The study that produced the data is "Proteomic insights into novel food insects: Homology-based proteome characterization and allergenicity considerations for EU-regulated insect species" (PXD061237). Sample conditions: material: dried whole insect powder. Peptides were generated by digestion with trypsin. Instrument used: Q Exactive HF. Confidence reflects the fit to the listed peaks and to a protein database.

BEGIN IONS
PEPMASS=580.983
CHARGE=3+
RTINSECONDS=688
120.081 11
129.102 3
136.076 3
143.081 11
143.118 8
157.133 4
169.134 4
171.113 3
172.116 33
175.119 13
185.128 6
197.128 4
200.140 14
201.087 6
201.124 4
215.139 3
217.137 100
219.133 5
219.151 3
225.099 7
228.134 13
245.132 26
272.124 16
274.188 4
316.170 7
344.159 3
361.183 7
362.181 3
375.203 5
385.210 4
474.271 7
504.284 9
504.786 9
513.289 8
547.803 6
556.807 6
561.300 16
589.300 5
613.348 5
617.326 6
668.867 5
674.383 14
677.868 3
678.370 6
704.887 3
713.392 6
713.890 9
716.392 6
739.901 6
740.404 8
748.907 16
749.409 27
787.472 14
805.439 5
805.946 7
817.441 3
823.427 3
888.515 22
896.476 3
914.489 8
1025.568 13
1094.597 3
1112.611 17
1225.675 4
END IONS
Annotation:
- int AA, 143.081
- int LG-CO, 143.118
- int LA-CO, 157.133
- int LG, 171.113
- y1, 175.119
- int LA, 185.128
- int TL-H2O, 197.128
- int AE, 201.087
- int LS, 201.124
- int TL, 215.139
- a2, 217.137
- int SH, 225.099
- b2, 245.132
- int AAE, 272.124
- b3, 316.170
- y3-NH3, 344.159
- y3, 361.183
- int LAAE, 385.210
- y4, 474.271
- y9-H2O(2+), 504.284
- y9-NH3(2+), 504.786
- y9(2+), 513.289
- y10-H2O(2+), 547.803
- y10(2+), 556.807
- y5, 561.300
- y11(2+), 613.348
- y12-H2O(2+), 668.867
- y6, 674.383
- y12(2+), 677.868
- y13-NH3(2+), 704.887
- y13(2+), 713.392
- y13(2+) isotope, 713.890
- y14-H2O(2+), 739.901
- y14-NH3(2+), 740.404
- y14(2+), 748.907
- y14(2+) isotope, 749.409
- y7, 787.472
- y15(2+), 805.439
- y15(2+) isotope, 805.946
- y8, 888.515
- y9, 1025.568
- y10-H2O, 1094.597
- y10, 1112.611
- y11, 1225.675
Peptide candidates:
1. MLAAELSHTLLSLGER | 0.99
Mods: none | Chemical formula: C75H129N21O24S | Monoisotopic mass: 1739.9240 Da | Backbone bonds with an ion: 14 of 15 | Protein: Myosin light chain alkali (A0A9E7YV02) | Measured neutral mass: 1739.927 Da